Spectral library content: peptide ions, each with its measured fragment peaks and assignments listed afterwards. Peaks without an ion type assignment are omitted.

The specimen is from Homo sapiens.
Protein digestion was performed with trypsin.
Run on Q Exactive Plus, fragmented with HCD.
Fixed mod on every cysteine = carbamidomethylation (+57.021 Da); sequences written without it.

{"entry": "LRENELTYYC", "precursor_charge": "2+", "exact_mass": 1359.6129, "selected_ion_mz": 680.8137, "mass": [102.055,133.043,136.076,179.048,253.165,270.192,342.111,642.317,755.401,828.456,838.443,856.453,991.518,1019.516], "RelativeIntensity": [3,17,100,98,3,2,48,15,10,9,20,16,32,27], "annotation": ["immonium E","immonium C(cam)","immonium Y","y1","b2-NH3","b2","y2","b5","b6","a7","b7-H2O","b7","a8","b8"]}
Est. probability: 99%

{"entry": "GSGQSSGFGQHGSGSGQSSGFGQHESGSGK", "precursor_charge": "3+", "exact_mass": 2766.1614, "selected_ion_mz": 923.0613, "mass": [202.082,204.134,255.107,267.108,273.119,291.165,312.129,323.145,330.140,348.187,351.165,354.140,399.161,400.149,417.172,435.220,545.748,546.252,564.261,589.264,632.779,701.317,743.306,812.345,829.370,830.348,840.859,869.374,875.360,886.399,929.396,937.901,938.402,1002.430,1021.926,1030.438,1033.466,1087.451,1090.488,1095.464,1103.965,1123.981,1132.493,1132.988,1156.470,1167.495,1174.480,1177.516,1211.014,1231.514,1246.531,1264.551,1303.544,1449.634,1450.639,1593.683,1680.717,1720.708,1737.742,1738.738], "RelativeIntensity": [11,29,11,17,31,17,38,12,24,38,17,12,18,14,16,92,11,32,71,16,19,100,12,19,12,21,11,28,13,99,25,34,51,17,17,37,29,21,57,12,11,16,28,49,17,26,35,77,32,11,13,59,15,15,17,12,13,16,34,40], "annotation": ["b3","y2","internal-SGQ-H2O","internal-HE","internal-SGQ","y3","b4-H2O","internal-GQH","b4","y4","y7++","internal-HES","b5-H2O","b5-NH3","b5","y5","y11++","y6-H2O","y6","y12++","y13++","y7","b17-H2O++","y8-NH3","y8","b19-H2O++","y18++","y19++","b10-H2O","y9","y20-NH3++","y20++","y20++ isotope","a11","y22-NH3++","b11","y10","b12","y11","y23-NH3++","y23++","y24-NH3++","y24++","y24++ isotope","b13-H2O","y25-NH3++","b13","y12","y26-NH3++","b14","y13-H2O","y13","y28-NH3++","y15","y15 isotope","y17","y18","y19-NH3","y19","y19 isotope"]}
Est. probability: 99%